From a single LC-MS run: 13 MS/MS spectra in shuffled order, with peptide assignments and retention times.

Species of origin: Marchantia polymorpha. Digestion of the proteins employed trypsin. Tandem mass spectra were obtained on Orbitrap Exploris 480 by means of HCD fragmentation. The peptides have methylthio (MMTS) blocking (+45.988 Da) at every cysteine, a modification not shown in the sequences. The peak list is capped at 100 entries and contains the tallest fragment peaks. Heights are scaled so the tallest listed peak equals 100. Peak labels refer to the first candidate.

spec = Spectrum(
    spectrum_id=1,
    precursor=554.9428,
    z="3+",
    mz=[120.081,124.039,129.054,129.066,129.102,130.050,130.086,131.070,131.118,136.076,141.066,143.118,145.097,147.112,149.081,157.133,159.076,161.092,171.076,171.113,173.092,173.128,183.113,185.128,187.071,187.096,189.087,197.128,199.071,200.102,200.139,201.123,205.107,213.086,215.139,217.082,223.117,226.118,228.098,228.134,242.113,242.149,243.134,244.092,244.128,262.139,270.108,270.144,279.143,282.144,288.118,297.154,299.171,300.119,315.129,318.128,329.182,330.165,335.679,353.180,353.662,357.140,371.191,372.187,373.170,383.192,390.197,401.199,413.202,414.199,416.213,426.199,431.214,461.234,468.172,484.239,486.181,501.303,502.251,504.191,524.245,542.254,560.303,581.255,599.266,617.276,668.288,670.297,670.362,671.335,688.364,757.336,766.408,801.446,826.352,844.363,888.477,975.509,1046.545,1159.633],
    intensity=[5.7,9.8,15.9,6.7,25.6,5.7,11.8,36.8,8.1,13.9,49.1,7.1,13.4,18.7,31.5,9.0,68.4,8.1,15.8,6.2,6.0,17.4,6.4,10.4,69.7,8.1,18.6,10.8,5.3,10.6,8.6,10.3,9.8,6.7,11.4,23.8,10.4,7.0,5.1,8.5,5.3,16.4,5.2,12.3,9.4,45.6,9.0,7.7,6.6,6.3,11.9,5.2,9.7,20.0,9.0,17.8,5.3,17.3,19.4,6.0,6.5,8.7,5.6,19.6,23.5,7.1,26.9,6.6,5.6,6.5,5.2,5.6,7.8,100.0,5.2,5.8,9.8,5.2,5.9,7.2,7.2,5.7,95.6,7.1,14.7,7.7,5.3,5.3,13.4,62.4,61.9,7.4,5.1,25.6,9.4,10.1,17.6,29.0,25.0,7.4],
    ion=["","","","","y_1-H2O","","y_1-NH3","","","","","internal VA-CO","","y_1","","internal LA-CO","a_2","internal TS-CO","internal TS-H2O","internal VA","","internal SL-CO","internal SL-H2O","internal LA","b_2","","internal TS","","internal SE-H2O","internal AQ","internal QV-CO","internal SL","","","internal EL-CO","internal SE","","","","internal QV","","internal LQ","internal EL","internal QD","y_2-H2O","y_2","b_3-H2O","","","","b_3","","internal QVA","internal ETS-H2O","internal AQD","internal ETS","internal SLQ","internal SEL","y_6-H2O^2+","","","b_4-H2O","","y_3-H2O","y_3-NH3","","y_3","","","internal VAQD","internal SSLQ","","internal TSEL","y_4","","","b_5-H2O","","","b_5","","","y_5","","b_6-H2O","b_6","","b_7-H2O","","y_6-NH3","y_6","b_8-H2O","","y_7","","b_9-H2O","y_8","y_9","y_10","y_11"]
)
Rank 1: GETSELASSLQVAQDK
Confidence: high
Competing matches: none
tR = 69.3 min

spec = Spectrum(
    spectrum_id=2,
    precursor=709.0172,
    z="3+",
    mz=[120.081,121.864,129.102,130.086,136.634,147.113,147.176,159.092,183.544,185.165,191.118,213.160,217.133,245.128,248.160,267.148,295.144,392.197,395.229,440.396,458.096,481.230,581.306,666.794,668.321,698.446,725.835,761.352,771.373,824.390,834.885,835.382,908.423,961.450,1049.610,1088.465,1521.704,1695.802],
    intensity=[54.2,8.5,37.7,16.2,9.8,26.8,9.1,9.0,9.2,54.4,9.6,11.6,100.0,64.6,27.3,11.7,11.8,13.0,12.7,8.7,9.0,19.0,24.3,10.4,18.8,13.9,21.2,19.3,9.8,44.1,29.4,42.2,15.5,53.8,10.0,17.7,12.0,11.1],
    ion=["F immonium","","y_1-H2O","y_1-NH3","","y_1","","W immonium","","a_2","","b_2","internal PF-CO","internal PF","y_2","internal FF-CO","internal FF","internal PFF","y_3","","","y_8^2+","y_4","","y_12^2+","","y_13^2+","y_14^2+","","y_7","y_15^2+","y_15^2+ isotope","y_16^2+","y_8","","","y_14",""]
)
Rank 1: LVPFFADSSTVHGADWFTK
Confidence: high
Competing matches: none
tR = 115.6 min

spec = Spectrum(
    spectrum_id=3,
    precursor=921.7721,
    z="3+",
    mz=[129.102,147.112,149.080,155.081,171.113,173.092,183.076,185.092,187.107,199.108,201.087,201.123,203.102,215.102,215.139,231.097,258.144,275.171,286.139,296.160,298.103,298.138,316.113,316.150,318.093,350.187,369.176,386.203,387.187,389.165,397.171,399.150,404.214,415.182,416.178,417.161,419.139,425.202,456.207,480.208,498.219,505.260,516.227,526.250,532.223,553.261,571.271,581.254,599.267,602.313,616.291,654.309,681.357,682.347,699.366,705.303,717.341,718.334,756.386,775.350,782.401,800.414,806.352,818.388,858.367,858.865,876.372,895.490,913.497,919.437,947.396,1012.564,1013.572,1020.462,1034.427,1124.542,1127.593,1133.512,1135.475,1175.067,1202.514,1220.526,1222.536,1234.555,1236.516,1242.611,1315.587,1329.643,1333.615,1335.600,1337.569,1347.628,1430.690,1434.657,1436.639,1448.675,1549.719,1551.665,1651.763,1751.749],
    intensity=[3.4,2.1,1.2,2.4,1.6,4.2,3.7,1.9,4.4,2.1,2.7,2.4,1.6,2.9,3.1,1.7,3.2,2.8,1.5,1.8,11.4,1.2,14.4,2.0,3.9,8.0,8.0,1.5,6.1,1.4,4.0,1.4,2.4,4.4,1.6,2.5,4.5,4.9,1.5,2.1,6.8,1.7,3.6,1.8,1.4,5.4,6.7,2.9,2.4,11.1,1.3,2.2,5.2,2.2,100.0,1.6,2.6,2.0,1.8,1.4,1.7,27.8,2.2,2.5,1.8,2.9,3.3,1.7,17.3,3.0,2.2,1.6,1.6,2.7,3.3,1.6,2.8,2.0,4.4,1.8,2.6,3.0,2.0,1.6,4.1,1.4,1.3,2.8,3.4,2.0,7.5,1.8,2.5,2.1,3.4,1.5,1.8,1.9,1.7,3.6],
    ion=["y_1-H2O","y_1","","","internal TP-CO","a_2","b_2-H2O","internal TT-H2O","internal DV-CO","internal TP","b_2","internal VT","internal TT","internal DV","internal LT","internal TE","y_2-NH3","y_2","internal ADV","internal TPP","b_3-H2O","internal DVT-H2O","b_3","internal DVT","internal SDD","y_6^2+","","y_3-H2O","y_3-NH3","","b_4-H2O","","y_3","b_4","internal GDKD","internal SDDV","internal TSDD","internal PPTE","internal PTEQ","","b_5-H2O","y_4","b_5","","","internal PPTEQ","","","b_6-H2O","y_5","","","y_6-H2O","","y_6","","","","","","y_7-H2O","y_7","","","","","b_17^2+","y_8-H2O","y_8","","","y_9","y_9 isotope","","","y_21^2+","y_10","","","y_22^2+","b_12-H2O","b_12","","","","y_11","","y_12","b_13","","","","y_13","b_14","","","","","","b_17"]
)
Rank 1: EADVTTTSGDKDLTSDDVLTPPTEQK
Confidence: high
Competing matches: none
tR = 69.4 min

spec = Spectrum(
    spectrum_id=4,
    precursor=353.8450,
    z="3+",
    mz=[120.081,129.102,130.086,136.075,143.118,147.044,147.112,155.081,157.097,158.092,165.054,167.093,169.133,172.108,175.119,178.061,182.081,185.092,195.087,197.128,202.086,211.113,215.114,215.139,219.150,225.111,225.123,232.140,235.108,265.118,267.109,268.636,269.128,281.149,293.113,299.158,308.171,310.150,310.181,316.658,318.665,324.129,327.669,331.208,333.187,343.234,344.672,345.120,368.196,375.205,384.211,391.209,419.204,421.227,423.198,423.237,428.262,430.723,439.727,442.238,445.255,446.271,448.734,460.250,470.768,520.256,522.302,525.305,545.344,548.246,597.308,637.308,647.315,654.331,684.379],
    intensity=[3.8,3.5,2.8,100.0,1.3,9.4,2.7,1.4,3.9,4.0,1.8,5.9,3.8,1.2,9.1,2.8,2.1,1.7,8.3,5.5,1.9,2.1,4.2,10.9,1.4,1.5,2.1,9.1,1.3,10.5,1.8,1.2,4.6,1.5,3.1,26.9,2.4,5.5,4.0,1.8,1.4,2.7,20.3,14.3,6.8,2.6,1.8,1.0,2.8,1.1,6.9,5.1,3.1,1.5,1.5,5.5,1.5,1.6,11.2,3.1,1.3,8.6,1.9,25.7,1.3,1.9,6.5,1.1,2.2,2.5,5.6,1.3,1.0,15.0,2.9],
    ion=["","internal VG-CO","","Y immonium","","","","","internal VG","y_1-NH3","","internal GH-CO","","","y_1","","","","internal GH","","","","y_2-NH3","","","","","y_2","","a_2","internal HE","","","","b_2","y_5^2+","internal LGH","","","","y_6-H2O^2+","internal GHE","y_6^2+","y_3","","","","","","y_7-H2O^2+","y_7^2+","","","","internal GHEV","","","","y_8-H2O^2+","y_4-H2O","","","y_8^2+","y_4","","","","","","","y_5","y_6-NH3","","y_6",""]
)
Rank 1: YELGHEVGR
Confidence: high
Competing matches: none
tR = 37.2 min

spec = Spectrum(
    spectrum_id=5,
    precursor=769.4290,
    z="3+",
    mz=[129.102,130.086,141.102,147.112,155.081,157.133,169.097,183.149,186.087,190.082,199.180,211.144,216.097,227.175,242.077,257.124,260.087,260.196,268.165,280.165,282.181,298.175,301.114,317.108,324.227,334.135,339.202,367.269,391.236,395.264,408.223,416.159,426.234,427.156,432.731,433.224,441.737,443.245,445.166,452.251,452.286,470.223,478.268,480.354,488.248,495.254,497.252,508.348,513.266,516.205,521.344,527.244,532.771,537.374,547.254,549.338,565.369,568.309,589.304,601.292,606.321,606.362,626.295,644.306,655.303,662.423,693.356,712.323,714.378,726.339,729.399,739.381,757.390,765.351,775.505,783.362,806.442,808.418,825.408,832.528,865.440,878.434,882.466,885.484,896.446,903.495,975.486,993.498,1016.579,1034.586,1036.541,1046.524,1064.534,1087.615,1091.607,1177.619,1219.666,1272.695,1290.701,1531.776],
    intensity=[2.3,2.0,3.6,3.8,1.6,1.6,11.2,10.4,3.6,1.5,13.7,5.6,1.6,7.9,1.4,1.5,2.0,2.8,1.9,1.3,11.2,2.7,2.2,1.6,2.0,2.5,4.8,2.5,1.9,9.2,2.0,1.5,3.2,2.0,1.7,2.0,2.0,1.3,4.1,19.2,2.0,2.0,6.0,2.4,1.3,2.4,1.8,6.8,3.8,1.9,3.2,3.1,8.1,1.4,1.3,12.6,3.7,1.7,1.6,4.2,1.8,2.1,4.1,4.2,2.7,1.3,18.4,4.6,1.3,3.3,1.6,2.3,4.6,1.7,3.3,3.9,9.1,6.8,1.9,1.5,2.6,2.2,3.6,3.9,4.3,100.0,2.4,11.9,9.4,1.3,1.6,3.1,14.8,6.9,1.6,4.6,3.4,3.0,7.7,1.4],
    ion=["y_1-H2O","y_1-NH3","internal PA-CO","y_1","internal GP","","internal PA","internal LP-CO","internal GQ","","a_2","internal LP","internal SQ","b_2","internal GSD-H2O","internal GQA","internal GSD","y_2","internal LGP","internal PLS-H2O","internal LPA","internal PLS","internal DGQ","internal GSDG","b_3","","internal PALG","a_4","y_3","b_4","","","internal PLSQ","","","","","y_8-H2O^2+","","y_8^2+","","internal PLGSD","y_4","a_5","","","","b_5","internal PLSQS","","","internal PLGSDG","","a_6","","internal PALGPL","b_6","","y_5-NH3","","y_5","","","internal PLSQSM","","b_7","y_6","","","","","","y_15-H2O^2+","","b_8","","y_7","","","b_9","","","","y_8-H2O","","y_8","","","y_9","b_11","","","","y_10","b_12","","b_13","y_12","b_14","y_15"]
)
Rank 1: LLPALGPLGSDGQALPLSQSMLK
Confidence: high
Competing matches: none
tR = 121.1 min

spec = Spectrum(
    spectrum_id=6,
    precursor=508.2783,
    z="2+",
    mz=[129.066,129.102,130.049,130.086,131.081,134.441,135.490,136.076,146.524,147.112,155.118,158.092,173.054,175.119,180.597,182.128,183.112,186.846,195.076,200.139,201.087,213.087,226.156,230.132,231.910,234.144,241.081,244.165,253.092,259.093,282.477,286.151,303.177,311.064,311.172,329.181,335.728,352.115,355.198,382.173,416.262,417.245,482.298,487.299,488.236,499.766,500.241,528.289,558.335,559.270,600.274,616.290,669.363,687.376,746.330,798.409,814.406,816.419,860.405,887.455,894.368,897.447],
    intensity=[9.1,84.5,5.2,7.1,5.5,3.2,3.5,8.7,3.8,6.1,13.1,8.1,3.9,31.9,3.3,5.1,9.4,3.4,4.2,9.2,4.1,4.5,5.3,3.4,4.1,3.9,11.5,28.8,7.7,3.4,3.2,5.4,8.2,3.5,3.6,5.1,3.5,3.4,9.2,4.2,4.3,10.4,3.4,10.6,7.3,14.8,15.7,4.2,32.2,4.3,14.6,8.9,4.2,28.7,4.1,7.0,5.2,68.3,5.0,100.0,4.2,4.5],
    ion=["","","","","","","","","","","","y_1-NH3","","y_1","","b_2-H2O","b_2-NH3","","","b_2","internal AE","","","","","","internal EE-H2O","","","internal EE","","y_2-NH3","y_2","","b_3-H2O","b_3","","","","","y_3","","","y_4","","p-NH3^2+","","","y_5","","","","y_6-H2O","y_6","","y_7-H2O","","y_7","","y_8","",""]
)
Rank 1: KAEEAALQR
Confidence: high
Competing matches: none
tR = 17.8 min

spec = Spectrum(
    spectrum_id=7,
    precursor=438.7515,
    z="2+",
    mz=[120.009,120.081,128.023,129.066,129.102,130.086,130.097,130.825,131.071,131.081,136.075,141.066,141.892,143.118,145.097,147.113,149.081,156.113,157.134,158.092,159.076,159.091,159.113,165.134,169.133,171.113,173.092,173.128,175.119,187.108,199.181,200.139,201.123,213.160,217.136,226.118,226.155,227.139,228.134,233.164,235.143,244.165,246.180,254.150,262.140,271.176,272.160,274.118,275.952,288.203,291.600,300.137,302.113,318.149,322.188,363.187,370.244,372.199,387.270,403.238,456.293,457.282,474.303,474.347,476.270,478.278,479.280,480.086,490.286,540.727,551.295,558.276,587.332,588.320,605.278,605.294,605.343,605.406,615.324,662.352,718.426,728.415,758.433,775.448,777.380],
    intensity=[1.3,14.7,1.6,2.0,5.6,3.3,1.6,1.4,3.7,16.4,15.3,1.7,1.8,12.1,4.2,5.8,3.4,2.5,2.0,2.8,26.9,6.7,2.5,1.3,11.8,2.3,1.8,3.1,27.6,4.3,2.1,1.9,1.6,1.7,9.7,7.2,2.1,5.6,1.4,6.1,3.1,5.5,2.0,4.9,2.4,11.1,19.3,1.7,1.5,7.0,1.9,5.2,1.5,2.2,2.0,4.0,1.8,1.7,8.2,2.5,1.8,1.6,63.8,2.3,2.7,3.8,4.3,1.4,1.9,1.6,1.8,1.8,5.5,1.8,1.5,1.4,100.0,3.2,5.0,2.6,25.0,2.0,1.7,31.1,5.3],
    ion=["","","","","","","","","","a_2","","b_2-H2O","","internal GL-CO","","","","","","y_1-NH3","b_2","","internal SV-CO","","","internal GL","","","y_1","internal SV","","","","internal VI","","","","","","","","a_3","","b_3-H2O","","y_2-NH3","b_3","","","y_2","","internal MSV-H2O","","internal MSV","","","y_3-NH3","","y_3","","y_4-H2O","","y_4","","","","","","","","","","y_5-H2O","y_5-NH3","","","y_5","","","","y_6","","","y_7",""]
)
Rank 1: TGLMSVIR
Confidence: high
Competing matches: none
Apparently also in the isolation window: VDWLTDK [z=2] - y_1 147.113, y_2 262.140, y_3 363.187, y_4 476.270, y_5 662.352, y_6 777.380
tR = 68.5 min

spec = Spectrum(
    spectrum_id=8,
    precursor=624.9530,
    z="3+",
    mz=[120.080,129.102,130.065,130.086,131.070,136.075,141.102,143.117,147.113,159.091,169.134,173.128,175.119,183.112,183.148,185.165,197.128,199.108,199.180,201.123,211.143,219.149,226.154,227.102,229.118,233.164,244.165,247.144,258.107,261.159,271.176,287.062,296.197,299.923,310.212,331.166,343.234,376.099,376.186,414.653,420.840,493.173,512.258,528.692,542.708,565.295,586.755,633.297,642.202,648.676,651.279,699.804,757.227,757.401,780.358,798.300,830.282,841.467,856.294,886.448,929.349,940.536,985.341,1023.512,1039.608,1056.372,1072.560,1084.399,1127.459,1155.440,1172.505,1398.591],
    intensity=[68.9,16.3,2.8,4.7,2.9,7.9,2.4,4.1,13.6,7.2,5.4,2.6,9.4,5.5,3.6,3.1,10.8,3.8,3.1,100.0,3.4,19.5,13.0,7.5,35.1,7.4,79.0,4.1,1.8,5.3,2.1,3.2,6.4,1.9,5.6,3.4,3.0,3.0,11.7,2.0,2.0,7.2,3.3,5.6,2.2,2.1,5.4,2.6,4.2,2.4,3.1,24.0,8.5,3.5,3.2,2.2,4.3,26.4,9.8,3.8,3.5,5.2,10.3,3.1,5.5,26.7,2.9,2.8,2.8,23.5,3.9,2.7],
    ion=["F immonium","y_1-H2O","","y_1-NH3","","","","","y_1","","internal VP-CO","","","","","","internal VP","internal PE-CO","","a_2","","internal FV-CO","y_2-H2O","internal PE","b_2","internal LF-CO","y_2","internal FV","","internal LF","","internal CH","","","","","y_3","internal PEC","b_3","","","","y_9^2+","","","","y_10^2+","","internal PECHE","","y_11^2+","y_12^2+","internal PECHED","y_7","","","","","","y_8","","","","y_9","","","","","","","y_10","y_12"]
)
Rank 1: DLFVPECHEDVEAVPK
Confidence: high
Competing matches: none
tR = 96.2 min

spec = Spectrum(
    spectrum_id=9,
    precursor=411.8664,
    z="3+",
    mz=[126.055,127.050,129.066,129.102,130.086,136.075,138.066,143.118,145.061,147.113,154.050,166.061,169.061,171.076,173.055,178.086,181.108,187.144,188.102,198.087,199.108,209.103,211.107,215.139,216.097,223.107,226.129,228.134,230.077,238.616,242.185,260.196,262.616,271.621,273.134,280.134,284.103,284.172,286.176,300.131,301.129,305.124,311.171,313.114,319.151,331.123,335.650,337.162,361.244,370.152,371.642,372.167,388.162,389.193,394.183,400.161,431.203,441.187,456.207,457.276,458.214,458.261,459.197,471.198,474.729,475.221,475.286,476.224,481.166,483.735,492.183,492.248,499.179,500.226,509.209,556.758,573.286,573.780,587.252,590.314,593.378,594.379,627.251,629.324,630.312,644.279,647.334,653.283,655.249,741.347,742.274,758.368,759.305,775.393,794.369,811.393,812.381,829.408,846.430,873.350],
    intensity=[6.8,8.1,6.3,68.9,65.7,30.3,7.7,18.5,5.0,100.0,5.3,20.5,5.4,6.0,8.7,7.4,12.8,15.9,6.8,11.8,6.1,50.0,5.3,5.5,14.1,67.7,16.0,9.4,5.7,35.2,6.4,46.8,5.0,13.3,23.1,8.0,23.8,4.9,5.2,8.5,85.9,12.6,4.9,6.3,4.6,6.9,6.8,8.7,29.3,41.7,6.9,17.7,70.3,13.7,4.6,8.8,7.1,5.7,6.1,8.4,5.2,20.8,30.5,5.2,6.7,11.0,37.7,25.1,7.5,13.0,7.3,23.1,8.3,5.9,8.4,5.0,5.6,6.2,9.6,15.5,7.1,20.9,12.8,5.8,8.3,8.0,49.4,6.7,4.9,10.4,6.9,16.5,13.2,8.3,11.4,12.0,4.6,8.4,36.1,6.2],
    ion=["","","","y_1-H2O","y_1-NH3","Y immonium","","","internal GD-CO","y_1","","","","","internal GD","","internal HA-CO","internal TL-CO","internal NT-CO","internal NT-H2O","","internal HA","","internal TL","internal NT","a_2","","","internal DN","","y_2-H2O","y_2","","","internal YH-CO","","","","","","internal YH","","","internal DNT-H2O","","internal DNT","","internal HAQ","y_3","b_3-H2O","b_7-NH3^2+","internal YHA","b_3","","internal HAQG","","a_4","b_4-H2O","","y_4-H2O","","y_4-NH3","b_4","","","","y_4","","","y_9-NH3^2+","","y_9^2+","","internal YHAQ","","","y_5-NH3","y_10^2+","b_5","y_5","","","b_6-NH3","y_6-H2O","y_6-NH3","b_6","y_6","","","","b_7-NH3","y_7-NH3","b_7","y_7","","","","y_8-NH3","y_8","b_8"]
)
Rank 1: SYHAQGDNTLK
Confidence: high
Competing matches: none
tR = 20.0 min

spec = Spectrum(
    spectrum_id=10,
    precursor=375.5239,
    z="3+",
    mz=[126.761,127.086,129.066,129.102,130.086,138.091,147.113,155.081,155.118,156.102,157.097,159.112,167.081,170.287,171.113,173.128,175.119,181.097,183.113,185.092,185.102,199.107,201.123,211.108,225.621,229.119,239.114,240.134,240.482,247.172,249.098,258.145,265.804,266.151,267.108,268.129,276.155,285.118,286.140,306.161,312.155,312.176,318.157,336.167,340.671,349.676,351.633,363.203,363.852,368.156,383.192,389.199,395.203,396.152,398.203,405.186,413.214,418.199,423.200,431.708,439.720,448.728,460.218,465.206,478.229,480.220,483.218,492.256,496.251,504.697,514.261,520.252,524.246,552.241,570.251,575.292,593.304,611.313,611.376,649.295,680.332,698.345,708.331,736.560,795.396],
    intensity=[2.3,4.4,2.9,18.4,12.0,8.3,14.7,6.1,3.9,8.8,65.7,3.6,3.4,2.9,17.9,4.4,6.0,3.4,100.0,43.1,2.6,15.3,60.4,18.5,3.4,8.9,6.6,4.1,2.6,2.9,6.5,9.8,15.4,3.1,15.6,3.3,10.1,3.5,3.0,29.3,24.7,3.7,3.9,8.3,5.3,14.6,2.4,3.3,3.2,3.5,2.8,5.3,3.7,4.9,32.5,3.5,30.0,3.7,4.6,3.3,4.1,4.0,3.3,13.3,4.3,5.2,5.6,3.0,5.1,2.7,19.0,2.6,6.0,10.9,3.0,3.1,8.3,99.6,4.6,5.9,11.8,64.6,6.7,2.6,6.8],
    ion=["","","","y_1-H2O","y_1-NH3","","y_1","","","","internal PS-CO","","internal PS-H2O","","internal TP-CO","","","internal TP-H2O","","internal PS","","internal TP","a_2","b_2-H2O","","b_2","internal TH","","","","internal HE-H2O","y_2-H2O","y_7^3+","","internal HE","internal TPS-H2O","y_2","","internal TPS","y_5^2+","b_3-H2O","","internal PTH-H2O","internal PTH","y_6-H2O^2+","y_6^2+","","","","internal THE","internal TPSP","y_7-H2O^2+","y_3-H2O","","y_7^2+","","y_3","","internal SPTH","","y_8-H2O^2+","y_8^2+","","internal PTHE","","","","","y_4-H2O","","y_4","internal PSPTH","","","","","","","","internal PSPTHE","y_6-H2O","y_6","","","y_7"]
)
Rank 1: EVTPSPTHEK
Confidence: high
Competing matches: none
tR = 15.8 min

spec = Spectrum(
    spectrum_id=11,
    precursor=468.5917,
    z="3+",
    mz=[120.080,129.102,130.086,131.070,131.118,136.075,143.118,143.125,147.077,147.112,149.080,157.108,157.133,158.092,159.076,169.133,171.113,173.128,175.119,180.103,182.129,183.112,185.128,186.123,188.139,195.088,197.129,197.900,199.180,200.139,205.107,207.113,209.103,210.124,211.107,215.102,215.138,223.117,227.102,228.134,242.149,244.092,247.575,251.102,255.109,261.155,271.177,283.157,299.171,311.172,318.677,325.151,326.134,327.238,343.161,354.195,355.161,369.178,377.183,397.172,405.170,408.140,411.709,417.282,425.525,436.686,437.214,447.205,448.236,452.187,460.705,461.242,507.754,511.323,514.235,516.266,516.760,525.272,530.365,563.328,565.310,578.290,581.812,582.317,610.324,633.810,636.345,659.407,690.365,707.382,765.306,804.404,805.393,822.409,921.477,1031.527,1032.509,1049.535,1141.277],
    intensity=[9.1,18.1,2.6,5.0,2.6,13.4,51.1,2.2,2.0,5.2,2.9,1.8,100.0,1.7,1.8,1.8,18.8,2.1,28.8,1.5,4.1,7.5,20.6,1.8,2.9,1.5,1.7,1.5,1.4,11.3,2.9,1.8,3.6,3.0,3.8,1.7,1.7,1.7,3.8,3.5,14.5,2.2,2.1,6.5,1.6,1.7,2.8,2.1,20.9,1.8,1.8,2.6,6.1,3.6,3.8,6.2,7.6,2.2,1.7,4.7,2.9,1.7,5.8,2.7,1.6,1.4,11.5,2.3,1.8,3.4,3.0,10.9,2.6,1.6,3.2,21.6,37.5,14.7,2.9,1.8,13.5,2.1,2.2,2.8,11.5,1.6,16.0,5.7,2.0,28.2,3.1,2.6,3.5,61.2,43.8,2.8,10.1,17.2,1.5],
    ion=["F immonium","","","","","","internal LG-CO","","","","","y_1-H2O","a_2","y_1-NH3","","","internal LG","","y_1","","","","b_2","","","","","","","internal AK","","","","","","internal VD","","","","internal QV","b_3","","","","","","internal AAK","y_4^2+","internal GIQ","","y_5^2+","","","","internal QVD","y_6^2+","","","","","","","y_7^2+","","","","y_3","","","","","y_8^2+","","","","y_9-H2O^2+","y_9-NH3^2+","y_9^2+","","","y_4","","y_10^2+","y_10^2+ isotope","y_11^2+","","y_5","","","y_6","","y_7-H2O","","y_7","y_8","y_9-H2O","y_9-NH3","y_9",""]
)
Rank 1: ALGIQVDAAKFDR
Confidence: high
Competing matches: none
tR = 68.4 min

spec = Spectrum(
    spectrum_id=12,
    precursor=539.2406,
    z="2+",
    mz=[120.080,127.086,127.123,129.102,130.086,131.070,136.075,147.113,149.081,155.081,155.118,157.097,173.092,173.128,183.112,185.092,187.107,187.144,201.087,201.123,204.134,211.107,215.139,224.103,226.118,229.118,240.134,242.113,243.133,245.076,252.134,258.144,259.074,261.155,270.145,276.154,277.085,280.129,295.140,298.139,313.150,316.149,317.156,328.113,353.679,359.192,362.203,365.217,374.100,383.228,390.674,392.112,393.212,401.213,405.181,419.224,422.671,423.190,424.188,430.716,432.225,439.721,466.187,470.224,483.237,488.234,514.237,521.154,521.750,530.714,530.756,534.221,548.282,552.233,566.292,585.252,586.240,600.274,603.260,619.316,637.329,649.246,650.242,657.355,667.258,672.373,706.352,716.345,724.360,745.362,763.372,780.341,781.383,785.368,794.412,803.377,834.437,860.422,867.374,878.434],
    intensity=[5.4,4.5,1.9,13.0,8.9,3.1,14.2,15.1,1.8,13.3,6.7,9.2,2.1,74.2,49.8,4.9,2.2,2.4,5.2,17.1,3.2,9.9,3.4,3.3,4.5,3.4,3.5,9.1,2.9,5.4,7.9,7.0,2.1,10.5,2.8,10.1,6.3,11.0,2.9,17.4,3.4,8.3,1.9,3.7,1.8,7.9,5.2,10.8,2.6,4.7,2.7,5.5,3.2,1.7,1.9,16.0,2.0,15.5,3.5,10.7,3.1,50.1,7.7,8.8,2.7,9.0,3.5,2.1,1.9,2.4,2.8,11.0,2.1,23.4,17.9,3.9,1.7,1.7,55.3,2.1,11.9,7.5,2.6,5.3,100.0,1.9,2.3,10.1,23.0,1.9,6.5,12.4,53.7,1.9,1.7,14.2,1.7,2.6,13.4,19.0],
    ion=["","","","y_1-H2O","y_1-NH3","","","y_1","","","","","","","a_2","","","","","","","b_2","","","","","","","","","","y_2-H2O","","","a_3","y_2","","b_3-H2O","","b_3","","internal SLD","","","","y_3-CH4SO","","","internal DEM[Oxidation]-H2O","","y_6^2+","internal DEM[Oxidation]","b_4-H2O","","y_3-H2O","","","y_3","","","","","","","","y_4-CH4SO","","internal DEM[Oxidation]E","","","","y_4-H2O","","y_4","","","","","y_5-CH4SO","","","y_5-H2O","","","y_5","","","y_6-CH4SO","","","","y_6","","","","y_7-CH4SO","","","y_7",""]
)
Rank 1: [Gln->pyro-Glu]-QVSLDEM[Oxidation]EK
Confidence: high
Competing matches: none
tR = 60.1 min

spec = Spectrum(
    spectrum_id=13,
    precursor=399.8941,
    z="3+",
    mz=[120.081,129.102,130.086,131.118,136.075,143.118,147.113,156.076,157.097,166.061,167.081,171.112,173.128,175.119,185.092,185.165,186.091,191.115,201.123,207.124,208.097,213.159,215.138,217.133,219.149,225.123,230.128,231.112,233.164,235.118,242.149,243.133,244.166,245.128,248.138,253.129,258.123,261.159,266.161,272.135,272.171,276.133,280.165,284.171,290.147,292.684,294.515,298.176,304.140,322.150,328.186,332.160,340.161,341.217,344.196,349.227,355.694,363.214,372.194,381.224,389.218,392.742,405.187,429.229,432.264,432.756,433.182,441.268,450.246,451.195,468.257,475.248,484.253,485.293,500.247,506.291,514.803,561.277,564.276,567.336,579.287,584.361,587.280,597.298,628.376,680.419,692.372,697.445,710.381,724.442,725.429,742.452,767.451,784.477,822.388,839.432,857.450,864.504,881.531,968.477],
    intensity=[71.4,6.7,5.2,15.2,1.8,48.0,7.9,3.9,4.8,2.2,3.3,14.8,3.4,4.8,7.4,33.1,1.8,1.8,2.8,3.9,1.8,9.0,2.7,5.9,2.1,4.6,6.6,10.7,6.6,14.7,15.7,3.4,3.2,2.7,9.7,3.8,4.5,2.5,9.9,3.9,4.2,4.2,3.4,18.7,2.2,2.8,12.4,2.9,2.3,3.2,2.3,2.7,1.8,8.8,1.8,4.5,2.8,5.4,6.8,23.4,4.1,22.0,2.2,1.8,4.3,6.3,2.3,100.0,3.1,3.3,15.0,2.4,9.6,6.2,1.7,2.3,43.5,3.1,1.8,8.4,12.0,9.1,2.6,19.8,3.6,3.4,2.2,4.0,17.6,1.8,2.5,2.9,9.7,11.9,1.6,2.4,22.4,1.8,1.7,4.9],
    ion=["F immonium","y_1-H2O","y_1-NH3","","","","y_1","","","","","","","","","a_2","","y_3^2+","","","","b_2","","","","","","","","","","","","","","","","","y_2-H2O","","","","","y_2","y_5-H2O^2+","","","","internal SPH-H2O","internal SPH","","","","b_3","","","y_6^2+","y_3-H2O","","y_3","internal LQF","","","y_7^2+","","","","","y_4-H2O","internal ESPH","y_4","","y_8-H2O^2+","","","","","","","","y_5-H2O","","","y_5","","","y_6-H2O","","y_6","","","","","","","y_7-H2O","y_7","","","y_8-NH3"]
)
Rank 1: VLQFLESPHK
Confidence: fairly high
Competing matches: none
tR = 61.4 min